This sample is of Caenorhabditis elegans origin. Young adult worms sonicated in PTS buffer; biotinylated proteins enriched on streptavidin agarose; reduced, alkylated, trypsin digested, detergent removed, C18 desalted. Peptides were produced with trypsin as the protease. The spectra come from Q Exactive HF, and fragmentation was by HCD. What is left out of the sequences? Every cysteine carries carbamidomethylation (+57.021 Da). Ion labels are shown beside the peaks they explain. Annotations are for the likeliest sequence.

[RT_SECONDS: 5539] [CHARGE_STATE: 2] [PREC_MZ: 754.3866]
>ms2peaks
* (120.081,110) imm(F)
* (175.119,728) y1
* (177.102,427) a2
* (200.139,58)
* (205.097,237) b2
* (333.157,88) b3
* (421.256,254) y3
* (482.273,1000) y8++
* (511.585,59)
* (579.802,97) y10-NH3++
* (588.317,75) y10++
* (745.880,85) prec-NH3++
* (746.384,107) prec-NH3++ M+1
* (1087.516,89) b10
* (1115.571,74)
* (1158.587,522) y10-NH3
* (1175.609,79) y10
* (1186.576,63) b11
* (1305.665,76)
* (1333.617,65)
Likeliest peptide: GFQPDSGRIEVFR (0.99)
Calculated monoisotopic mass: 1506.7579 Da | Error: +0.5 ppm | Share of listed intensity explained: 92% | Bond coverage: 6 of 12 | Observed mass: 1506.759 Da | Stretches of unproven order: G1-F2, P4-D5, S6-E10